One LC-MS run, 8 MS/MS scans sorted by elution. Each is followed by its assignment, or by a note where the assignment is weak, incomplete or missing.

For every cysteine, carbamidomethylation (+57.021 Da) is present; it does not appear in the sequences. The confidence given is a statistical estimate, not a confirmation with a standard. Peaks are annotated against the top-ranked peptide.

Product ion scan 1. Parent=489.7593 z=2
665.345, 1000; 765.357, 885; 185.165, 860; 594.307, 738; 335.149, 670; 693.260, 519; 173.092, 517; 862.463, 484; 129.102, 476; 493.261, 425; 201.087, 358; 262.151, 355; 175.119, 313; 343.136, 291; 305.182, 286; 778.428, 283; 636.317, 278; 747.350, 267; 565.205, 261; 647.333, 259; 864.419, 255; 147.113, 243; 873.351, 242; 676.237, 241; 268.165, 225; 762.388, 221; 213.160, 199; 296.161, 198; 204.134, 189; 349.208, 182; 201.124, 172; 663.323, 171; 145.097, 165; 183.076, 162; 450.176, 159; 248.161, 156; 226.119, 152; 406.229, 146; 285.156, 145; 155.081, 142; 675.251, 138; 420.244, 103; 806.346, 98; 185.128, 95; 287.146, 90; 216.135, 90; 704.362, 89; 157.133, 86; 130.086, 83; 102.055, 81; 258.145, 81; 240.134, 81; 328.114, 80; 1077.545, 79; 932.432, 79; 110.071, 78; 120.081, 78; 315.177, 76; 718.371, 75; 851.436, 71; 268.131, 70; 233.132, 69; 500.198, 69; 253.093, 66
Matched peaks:
  147.113 y1 +K
  248.161 y2 +T
  349.208 y3 +T
  420.244 y4 +A
  636.317 y6 +SE
  765.357 y7 +E
  864.419 y8 +V
  213.160 b2 +LV
  129.102 y1-H2O
  130.086 y1-NH3
  747.350 y7-H2O
  185.165 a2
  102.055 imm(E)
Rank 1: LVESEATTK as its M+1 isotope (confidence 0.90)

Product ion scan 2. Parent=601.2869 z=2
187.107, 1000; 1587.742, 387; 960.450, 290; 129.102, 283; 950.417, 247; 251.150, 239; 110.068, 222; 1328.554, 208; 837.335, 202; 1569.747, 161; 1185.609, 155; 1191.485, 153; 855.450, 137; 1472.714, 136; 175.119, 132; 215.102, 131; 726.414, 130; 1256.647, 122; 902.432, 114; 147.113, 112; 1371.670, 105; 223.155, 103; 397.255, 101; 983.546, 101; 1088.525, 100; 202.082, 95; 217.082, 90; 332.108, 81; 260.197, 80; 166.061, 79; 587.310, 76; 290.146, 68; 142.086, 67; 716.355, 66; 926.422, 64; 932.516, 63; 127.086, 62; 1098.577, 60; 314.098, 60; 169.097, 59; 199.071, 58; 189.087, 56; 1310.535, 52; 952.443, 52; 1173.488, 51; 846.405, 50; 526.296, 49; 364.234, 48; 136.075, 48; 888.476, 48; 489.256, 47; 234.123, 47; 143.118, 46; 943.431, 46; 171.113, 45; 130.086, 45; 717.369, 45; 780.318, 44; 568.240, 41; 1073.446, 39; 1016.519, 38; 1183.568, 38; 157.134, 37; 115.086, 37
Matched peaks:
  175.119 y1 +R
  290.146 y2 +D
  568.240 y4 +YD
  780.318 y6 +PD
  837.335 y7 +G
  950.417 y8 +L
  251.150 b2 +IH
  364.234 b3 +L
  223.155 a2
  136.075 imm(Y)
Rank 1: IHLGPDYDDR as its M+1 isotope (confidence 0.99)

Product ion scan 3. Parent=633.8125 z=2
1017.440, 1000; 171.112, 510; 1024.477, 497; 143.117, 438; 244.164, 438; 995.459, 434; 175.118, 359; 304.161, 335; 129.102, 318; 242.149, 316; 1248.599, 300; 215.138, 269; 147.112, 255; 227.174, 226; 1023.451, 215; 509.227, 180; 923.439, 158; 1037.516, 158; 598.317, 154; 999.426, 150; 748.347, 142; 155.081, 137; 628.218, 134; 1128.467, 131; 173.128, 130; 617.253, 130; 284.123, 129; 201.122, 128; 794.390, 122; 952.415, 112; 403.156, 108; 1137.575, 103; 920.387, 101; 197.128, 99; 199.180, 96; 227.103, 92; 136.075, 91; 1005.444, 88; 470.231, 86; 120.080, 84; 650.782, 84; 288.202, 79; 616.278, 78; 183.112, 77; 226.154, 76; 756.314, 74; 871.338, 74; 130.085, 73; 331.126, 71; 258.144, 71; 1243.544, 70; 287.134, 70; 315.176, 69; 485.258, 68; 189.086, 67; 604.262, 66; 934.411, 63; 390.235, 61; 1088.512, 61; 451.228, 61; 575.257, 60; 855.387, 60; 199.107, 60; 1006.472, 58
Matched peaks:
  147.112 y1 +K
  244.164 y2 +P
  794.390 y8
  923.439 y9 +E
  1024.477 y10 +T
  1137.575 y11 +I
  952.415 b9
  1023.451 b10 +A
  129.102 y1-H2O
  130.085 y1-NH3
  226.154 y2-H2O
  1006.472 y10-H2O
  934.411 b9-H2O
  1005.444 b10-H2O
  215.138 a2
  995.459 a10
  242.149 internal GIA
Rank 1: EITEGIAESAPK with a sodium ion in place of a proton (+21.982 Da); the site is not settled (confidence 0.90)

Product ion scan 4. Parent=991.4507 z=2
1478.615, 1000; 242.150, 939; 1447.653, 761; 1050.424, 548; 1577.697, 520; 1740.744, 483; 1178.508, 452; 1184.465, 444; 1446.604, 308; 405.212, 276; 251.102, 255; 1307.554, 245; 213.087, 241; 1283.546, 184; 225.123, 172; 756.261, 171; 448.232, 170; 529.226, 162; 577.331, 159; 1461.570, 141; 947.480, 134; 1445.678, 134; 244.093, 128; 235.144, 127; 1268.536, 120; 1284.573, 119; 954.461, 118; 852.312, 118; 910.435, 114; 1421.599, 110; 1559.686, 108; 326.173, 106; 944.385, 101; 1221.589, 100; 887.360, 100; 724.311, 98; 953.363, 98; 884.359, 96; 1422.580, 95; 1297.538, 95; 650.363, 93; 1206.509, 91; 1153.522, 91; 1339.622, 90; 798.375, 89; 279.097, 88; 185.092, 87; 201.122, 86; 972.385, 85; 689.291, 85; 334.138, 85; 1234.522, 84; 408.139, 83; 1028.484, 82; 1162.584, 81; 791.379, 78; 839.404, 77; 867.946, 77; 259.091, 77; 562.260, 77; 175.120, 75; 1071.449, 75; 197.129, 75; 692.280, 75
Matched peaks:
  529.226 y4
  692.280 y5 +Y
  852.312 y6 +C
  953.363 y7 +T
  1050.424 y8 +P
  1178.508 y9 +K
  1307.554 y10 +E
  1421.599 y11 +N
  1478.615 y12 +G
  1577.697 y13 +V
  1740.744 y14 +Y
  242.150 b2 +LQ
  405.212 b3 +Y
  1559.686 y13-H2O
  225.123 b2-NH3
  244.093 internal NE
  756.261 internal PTCYPD[Cation:Na]
Rank 1: LQYVGNEKPTCYPDIY with a sodium ion in place of a proton (+21.982 Da) (unlocalised) (confidence 0.90)

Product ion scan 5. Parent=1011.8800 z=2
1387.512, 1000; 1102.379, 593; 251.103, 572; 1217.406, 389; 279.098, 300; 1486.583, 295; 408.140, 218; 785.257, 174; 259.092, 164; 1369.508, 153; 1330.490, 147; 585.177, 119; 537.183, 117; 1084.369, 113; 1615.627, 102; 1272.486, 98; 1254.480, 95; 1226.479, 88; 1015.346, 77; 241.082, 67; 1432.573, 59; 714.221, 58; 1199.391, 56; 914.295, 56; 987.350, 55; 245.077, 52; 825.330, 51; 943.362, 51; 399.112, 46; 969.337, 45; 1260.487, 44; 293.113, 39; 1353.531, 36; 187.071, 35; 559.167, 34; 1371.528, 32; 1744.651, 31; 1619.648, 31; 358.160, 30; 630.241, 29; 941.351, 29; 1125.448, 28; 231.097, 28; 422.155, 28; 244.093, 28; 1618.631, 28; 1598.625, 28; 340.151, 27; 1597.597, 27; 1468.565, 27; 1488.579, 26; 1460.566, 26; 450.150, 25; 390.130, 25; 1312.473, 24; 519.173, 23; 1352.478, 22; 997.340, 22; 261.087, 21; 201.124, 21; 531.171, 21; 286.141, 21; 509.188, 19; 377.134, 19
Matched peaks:
  377.134 y4
  714.221 y7 +E[Cation:Na]GE
  785.257 y8 +A
  914.295 y9 +E
  1015.346 y10 +T
  1102.379 y11 +S
  1217.406 y12 +D
  1330.490 y13 +L
  1387.512 y14 +G
  1486.583 y15 +V
  1615.627 y16 +E
  1744.651 y17 +E
  279.098 b2 +DY
  408.140 b3 +E
  537.183 b4 +E
  1460.566 b13
  245.077 y2-H2O
  997.340 y10-H2O
  1084.369 y11-H2O
  1199.391 y12-H2O
  1312.473 y13-H2O
  1369.508 y14-H2O
  1468.565 y15-H2O
  261.087 b2-H2O
  390.130 b3-H2O
  519.173 b4-H2O
  251.103 a2
  509.188 a4
  1432.573 a13
  187.071 internal GE
  231.097 internal TE
  241.082 internal EE-H2O
  244.093 internal GEG
  259.092 internal EE
  286.141 internal EVG
  293.113 internal YE
  340.151 internal EEV-H2O
  358.160 internal EEV
  422.155 internal YEE
Rank 1: DYEEVGLDSTEAEGEGGED, carrying a sodium ion in place of a proton (+21.982 Da) at an undetermined site (confidence 0.90)

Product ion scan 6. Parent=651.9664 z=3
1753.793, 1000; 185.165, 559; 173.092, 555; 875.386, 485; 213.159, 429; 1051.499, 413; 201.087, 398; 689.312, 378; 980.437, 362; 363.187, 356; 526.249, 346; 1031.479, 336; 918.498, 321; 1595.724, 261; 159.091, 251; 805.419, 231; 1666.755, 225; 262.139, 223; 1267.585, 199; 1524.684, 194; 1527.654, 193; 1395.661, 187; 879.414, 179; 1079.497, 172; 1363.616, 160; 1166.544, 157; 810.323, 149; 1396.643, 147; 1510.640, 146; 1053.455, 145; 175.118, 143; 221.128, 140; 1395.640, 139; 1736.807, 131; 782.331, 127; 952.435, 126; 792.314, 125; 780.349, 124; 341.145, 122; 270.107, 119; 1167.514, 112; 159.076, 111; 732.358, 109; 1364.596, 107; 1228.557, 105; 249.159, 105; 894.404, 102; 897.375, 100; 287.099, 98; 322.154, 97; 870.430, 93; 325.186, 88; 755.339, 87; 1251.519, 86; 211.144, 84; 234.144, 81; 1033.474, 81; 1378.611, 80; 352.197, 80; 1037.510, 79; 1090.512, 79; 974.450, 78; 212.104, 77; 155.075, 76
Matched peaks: nothing assigned
Rank 1: not identified

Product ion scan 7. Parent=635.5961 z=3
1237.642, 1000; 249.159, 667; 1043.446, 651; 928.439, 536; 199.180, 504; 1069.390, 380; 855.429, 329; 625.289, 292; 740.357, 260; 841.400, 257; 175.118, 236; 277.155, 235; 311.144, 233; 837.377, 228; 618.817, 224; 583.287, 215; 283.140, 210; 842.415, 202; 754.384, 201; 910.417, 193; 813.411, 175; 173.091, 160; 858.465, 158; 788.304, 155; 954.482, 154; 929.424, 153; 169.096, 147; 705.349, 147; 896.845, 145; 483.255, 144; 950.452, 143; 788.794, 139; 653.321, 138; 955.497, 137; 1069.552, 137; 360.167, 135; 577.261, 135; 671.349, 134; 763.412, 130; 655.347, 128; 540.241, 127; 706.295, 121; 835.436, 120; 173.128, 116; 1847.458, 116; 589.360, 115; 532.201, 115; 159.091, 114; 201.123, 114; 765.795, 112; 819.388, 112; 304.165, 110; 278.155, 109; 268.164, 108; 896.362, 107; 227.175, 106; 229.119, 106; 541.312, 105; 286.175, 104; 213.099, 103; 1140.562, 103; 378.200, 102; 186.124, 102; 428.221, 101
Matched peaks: nothing assigned
Rank 1: no peptide assigned

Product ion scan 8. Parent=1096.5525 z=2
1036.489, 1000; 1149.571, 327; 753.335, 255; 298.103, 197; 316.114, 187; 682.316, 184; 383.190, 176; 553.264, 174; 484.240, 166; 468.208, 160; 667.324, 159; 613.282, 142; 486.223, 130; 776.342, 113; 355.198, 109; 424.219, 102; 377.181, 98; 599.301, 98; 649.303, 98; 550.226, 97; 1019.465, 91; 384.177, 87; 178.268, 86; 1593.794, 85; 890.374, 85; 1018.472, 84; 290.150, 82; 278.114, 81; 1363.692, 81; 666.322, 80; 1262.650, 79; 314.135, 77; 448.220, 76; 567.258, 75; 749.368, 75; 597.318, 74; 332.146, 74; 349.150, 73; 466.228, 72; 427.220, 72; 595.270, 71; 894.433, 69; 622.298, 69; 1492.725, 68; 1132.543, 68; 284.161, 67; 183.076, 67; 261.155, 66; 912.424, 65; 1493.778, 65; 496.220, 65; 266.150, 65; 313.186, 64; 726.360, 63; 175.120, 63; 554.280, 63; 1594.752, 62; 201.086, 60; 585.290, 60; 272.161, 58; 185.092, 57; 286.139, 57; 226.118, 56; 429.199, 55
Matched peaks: nothing assigned
Rank 1: unknown

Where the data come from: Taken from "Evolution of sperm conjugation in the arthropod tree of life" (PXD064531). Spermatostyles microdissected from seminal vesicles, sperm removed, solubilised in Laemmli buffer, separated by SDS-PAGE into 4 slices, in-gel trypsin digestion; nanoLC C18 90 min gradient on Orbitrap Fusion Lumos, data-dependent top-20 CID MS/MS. Conditions of this sample: organism: Cuerna striata; material: spermatostyles (pooled from several males); extract: SDS-PAGE gel slice, in-gel tryptic digest; fraction: gel slice 4. Protein digestion was performed with trypsin. The data come from Orbitrap Fusion Lumos.